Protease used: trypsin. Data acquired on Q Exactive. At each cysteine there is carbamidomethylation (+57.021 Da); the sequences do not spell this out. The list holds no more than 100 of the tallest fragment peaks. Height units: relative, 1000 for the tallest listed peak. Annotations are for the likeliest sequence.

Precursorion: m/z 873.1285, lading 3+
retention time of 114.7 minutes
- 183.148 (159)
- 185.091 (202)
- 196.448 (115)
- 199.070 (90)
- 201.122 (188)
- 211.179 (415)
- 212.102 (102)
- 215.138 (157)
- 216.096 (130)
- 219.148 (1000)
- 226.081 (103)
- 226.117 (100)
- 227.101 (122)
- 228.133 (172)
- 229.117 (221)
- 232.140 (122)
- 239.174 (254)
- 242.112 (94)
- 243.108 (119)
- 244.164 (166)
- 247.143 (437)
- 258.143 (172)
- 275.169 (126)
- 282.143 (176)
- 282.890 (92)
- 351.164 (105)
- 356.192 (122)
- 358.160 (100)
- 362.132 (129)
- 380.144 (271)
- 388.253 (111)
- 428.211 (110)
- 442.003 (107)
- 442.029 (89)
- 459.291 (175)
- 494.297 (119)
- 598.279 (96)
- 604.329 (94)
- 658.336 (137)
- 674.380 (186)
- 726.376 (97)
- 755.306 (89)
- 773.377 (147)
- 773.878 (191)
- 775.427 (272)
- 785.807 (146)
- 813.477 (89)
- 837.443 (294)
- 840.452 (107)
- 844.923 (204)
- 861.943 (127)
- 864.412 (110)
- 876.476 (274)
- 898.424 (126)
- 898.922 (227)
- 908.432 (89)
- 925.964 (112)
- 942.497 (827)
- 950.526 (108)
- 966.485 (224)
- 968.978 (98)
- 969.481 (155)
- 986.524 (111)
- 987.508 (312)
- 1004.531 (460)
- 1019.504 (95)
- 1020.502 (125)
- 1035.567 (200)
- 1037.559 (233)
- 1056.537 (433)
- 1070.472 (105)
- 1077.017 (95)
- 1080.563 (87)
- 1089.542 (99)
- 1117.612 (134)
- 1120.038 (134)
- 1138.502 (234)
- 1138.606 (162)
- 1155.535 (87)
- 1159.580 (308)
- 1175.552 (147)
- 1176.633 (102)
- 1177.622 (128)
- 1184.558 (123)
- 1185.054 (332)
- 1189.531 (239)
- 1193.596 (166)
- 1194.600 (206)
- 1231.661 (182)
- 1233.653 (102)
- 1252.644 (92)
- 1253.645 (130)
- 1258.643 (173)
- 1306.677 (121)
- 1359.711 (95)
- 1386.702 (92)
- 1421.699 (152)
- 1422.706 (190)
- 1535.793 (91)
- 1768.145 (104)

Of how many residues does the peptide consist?
The peptide has 24 residues.

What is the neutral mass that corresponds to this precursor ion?
By the relation M = (m/z − 1.00728) × 3, M is 2616.364 Da.

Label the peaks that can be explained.
275.169: y2; 388.253: y3; 459.291: y4; 674.380: y6; 775.427: y7; 876.476: y8; 1004.531: y9; 1117.612: y10; 1231.661: y11; 1359.711: y12; 1194.600: y22++; 658.336: b6; 1159.580: b11; 1258.643: b12; 1386.702: b13; 258.143: y2-NH3; 986.524: y9-H2O; 987.508: y9-NH3; 356.192: internal-QNI; 358.160: internal-EEV; 428.211: internal-EAVQ

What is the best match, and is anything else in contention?
#1 TKEEVASTLEAVQNIQTTSQALQK: 0.99

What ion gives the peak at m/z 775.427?
The signal at m/z 775.427 is annotated y7: the last 7 residues (TSQALQK), charge 1+.

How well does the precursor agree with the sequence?
Taking 873.1275 as the calculated m/z, the error equals +1.2 ppm.

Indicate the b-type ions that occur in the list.
b6, b11, b12 and b13.

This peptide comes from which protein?
F-BAR domain only protein 2 (FCHO2, A0A671W295), residues 115 to 138.